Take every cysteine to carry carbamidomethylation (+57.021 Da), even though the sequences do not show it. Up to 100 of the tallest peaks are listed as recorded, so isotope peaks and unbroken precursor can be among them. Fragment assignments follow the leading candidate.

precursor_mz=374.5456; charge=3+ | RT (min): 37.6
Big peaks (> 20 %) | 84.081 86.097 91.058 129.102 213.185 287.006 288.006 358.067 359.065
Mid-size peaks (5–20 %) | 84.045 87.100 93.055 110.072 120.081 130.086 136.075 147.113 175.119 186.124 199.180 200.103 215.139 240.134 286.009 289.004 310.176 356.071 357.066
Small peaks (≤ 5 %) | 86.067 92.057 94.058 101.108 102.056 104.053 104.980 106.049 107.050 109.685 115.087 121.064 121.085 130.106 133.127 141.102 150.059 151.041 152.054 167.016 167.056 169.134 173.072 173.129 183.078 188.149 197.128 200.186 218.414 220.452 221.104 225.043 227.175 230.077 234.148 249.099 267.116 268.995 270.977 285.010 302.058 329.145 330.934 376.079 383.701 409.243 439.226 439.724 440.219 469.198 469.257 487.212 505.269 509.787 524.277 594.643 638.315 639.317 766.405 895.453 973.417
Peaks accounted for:
y1	147.113
y2	310.176
y3	409.243
y4	524.277
y5	638.315
y6	766.405
y6++	383.701
y7	895.453
b2	227.175
y1-H2O	129.102
y1-NH3	130.086
y7-H2O++	439.226
b4-NH3++	234.148
a2	199.180
internal NDV	329.145
internal EKND	487.212
imm(E-H2O)	84.045
imm(K-NH3)	84.081
imm(L/I)	86.097
imm(K)	101.108
imm(E)	102.056
imm(Y)	136.075
imm(L/I) iso1	87.100
y1-H2O iso1	130.106
a2 iso1	200.186
y7-H2O++ iso1	439.724
y5 iso1	639.317
Call: LLEKNDVYK
Assignment confidence: near certain
PTMs: none
Monoisotopic mass: 1120.6128 Da
Precursor mass error: +1.9 ppm
Share of listed intensity explained: 41%
Cleavages seen: 7 of 8
Source protein: DNA polymerase epsilon catalytic subunit A (POLE, Q07864)
Taxon: Homo sapiens
Stretches of unproven order: none

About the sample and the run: Sample organism: Homo sapiens. Experimental condition: material: cultured cells; fraction: HILIC fraction 13. The protease here was trypsin. These are HCD spectra.